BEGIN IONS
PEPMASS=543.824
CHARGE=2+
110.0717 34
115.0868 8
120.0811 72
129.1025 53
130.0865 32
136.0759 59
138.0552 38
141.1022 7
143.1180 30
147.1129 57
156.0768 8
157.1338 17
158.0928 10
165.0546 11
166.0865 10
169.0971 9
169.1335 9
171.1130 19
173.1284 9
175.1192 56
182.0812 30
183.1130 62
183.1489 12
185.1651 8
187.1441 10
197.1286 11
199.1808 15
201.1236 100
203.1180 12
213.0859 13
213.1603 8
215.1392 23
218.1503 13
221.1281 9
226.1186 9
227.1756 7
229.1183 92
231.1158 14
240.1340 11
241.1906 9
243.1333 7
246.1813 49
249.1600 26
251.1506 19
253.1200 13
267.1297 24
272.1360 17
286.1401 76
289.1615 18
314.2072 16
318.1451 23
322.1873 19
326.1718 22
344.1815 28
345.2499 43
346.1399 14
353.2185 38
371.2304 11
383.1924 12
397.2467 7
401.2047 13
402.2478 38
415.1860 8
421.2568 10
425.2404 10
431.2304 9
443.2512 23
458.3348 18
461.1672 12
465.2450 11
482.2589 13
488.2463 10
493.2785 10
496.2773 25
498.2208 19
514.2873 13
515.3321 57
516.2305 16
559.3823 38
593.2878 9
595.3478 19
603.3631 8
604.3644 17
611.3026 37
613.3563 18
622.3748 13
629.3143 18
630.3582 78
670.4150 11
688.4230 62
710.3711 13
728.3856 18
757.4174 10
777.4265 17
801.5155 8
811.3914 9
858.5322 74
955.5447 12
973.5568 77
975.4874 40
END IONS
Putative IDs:
1) IDGLETLVVK: 99%
PTMs: none | Formula: C49H87N11O16 | Intensity explained: 40% | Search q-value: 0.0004 | Residues whose order the peaks leave open: none
Labelled peaks: 201.1236 is a2 | 229.1183 is b2 | 973.5568 is y9 | 286.1401 is b3 | 858.5322 is y8 | 688.4230 is y6 | 147.1129 is y1 | 129.1025 is y1-H2O | 246.1813 is y2 | 345.2499 is y3 | 559.3823 is y5 | 611.3026 is b6-H2O | 130.0865 is y1-NH3 | 344.1815 is int LET | 443.2512 is int ETLV | 326.1718 is int LET-H2O | 629.3143 is b6 | 458.3348 is y4 | 314.2072 is int TLV | 401.2047 is int GLET | 955.5447 is y9-H2O | 670.4150 is y6-H2O | 421.2568 is y8-NH3++ | 801.5155 is y7 | 415.1860 is int DGLE

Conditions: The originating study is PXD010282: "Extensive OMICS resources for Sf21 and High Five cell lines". The study covers Spodoptera frugiperda and Trichoplusia ni. Sample details: strain: Sf21; material: cells; extract: tryptic peptides, high pH reversed-phase prefractionated; method: MaxQuant Andromeda peak list, HCD FTMS. Protease for the digest: trypsin. Peaks come from MaxQuant's processed lists, in which most multiply charged fragments are given as 1+.